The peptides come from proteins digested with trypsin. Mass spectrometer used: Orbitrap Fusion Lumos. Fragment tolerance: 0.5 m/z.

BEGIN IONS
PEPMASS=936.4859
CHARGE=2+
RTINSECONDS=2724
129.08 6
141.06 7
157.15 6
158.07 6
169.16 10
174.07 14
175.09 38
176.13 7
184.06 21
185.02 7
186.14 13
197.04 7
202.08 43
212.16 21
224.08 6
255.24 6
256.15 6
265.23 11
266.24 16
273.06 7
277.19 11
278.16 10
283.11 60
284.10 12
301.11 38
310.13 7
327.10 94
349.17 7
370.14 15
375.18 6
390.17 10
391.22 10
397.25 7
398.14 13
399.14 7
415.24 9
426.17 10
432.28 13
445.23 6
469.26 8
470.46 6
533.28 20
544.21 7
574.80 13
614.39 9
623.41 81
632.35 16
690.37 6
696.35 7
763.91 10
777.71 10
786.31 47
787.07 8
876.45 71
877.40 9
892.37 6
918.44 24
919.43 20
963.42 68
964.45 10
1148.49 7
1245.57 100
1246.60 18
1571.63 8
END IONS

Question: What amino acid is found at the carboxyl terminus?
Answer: Arginine (R)

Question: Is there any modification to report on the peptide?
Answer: Yes, the peptide has carbamidomethylation on K8.

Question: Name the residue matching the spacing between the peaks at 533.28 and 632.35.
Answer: The gap equals 99.07 and corresponds to valine (V), which has a residue mass of 99.07.

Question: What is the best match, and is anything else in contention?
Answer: NSVPNDPK[Carbamidomethyl]SPFVTSGIR (good)

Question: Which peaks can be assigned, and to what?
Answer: 1245.57: y11 | 327.10: y3-H2O | 623.41: y11++ | 876.45: y8 | 963.42: y9 | 283.11: b3-H2O | 786.31: y14++ | 202.08: b2 | 301.11: b3 | 175.09: y1 | 184.06: b2-H2O | 533.28: y5 | 1246.60: y11 13C | 632.35: y6 | 370.14: a4 | 174.07: a2 | 432.28: y4 | 574.80: y10++ | 398.14: b4 | 964.45: y9 13C | 614.39: y6-H2O or y11-H2O++ | 415.24: y4-NH3 | 877.40: y8 13C | 696.35: a7 | 273.06: a3 | 1148.49: y10 | 158.07: y1-NH3 | 892.37: b8-NH3 | 157.15: y1-H2O